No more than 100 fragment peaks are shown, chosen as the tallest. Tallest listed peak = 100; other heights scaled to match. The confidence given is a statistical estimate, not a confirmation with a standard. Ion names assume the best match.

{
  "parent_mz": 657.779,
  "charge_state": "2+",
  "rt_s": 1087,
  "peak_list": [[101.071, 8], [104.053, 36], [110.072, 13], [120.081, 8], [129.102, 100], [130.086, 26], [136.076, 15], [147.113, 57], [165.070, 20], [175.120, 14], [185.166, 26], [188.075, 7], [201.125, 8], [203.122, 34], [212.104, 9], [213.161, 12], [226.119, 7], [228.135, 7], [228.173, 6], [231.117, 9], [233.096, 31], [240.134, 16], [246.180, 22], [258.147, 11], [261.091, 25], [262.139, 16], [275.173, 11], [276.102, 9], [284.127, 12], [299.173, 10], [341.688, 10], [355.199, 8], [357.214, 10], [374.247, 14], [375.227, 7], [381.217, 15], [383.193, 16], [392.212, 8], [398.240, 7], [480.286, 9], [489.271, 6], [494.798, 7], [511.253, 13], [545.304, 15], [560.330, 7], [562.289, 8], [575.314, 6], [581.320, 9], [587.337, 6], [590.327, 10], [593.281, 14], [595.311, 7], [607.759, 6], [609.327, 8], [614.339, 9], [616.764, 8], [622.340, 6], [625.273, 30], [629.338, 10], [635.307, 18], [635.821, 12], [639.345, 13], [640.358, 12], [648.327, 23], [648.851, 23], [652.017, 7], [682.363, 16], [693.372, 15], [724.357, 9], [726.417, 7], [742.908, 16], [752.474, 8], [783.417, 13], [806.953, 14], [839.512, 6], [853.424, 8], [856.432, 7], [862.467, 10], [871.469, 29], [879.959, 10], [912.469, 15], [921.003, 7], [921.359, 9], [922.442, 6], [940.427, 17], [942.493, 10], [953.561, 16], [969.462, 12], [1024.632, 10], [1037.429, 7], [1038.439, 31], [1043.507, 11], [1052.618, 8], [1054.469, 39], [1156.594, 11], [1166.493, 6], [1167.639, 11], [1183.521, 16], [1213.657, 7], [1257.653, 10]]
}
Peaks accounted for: 147.113 = y1, 381.217 = y3, 480.286 = y4, 609.327 = y5, 724.357 = y6, 940.427 = y8, 1054.469 = y9, 1183.521 = y10, 261.091 = b2, 129.102 = y1-H2O, 130.086 = y1-NH3, 1037.429 = y9-NH3, 1166.493 = y10-NH3, 233.096 = a2, 104.053 = M immonium, 120.081 = F immonium
Best match: MENSEDEVSFK
Conf.: 0.99
Mods: none; Molecular formula: C54H83N13O23S; Calculated monoisotopic mass: 1313.5445 Da; Bonds covered: 8 of 10; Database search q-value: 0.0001; Protein match: DEAD/DEAH box helicase:Helicase, C-terminal (MMP1284, Q6LXR5); Protein positions: 545-555; Species: Methanococcus maripaludis; Neutral mass: 1313.543 Da; Order taken from the database: S4-E5, S9-F10

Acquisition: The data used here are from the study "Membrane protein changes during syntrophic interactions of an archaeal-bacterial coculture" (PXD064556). Species in the dataset: Nitratidesulfovibrio vulgaris str. Hildenborough and Methanococcus maripaludis S2. Cleaved with trypsin. Instrument: Orbitrap Exploris 480 (fragmentation by HCD).